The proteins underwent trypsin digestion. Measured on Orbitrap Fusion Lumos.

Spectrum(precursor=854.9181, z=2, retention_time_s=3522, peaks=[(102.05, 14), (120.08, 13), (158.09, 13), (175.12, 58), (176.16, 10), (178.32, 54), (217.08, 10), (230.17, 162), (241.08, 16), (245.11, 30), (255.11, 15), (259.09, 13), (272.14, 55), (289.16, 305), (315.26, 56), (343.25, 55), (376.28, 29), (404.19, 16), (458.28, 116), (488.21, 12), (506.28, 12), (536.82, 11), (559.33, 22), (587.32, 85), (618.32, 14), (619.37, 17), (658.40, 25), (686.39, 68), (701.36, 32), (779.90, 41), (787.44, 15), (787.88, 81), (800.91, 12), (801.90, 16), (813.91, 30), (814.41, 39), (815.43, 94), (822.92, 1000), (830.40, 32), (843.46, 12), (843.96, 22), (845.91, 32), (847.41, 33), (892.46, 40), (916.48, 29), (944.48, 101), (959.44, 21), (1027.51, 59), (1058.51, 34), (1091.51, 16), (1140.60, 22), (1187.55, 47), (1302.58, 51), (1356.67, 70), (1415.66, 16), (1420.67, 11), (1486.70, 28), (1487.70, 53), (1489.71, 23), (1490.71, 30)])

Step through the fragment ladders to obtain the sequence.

The precursor at m/z 854.9181 with charge 2+ has a neutral mass of 1707.822 Da.

With water plus a proton (19.018) as the starting point, the y ladder from the C-terminus reads:
y1 175.12: +156.10 = R
y2 289.16: +114.04 = N
y3 404.19: +115.03 = possibly D
y5 618.32: +214.13 = tentatively L/I + T, order unknown
Last y ion to whole peptide (MH+): 1090.51 = a gap, left open

For the b series, read from the N-terminus and start from a proton (1.007):
b1 343.25: +342.24 = L/I with the terminal +229.16
b2 458.28: +115.03 = D
b3 587.32: +129.04 = E
b4 686.39: +99.07 = V
b5 815.43: +129.04 = E
b6 944.48: +129.05 = E
b7 1091.51: +147.03 = M(+15.99)
b ion 1420.67: +329.16 = a gap, left open
(MH+ - H2O) less the final b ion: 270.15 = tentatively N + R, order unknown

These singly charged ions give only part of the sequence: [TMT6plex]-LDEVEEM[Oxidation][gap 214.13][gap 115.03]NR. Mass does not tell L from I, so L stands for either.

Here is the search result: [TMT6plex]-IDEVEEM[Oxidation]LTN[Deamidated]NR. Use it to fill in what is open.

214.13: LT, 214.132 by calculation
115.03: N[Deamidated], 115.027 by calculation
Total: 1707.819 Da calculated, 1707.822 Da from the precursor.

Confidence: confident
Labelled peaks: precursor-CH4SO(2+) = 822.92, y2 = 289.16, tag ion = 230.17, b2 = 458.28, b6 = 944.48, b5 = 815.43, b3 = 587.32, b10-CH4SO = 1356.67, b4 = 686.39, b7-CH4SO = 1027.51, y1 = 175.12, a1 = 315.26, b1 = 343.25, y2-NH3 = 272.14, y11-CH4SO = 1302.58, y10-CH4SO = 1187.55, y9-CH4SO = 1058.51, y6-CH4SO = 701.36, precursor-H2O(2+) = 845.91, y7-CH4SO = 830.40, a6 = 916.48, a4 = 658.40, a3 = 559.33, b8-CH4SO = 1140.60, y8-CH4SO = 959.44, y3 = 404.19, b7 = 1091.51, a5 = 787.44, y5 = 618.32, immonium E = 102.05, y1-NH3 = 158.09, y4-NH3 = 488.21, b10 = 1420.67